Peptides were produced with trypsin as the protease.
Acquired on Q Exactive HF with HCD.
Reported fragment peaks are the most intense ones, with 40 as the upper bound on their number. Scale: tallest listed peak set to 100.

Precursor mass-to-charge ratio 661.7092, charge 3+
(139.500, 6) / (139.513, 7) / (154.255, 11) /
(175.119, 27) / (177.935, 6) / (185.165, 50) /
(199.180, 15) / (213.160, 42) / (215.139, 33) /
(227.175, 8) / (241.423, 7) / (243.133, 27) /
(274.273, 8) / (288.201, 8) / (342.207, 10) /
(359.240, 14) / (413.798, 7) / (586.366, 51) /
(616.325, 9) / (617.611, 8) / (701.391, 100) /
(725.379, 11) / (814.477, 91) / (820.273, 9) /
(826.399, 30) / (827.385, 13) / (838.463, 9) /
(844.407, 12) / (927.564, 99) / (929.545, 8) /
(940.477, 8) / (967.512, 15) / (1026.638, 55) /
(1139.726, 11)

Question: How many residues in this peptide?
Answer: Residues: 18.

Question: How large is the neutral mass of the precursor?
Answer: Neutral mass: 1982.106 Da; formula: (m/z − 1.00728) × 3.

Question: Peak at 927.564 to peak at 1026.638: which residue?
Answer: The separation is 99.074, consistent with valine (V) at residue mass 99.068.

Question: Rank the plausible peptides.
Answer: VLETDANTLVLLDNLAIR (confidence 99%)

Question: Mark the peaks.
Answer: 701.39 -> y_6+ | 927.56 -> y_8+ | 814.48 -> y_7+ | 1026.64 -> y_9+ | 586.37 -> y_5+ | 185.17 -> a_2+ | 213.16 -> b_2+ | 215.14 -> internal TL | 826.40 -> b_8-H2O+ | 243.13 -> internal LE | 175.12 -> y_1+ | 199.18 -> internal LL-CO | 359.24 -> y_3+ | 827.39 -> b_8-NH3+ | 844.41 -> b_8+ | 1139.73 -> y_10+ | 342.21 -> b_3+ | 940.48 -> b_9-NH3+ | 227.18 -> internal LL | 288.20 -> y_2+